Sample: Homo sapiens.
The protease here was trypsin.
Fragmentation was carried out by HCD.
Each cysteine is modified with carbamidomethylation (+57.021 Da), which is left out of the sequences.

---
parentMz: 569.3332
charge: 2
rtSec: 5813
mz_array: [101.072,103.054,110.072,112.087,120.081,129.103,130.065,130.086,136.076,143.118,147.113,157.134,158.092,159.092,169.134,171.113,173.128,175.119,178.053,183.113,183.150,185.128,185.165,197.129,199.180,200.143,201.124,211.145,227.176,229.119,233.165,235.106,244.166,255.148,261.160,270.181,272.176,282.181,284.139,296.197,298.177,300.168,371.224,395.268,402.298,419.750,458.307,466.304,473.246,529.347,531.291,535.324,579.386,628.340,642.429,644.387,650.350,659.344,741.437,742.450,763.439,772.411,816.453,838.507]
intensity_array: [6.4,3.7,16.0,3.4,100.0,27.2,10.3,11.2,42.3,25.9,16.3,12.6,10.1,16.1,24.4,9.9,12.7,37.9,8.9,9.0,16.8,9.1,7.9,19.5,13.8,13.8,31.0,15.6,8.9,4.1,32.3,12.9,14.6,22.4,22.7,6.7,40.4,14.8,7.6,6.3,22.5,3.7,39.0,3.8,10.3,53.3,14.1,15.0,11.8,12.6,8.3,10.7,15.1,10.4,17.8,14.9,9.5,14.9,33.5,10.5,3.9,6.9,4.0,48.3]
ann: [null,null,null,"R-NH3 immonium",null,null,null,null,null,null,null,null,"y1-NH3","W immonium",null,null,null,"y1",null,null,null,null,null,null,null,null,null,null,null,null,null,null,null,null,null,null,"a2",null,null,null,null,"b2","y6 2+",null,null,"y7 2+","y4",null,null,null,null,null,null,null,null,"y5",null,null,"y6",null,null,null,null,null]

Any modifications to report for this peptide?
The answer is no.

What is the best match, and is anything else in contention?
WLPPWLIGR (prob. 0.98)

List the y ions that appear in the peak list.
y1, y4, y5, y6 and y7.

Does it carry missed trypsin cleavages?
No missed sites.

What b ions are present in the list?
b2.

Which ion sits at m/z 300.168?
It is b2 at m/z 300.168: the first 2 residues (WL), charge 1+.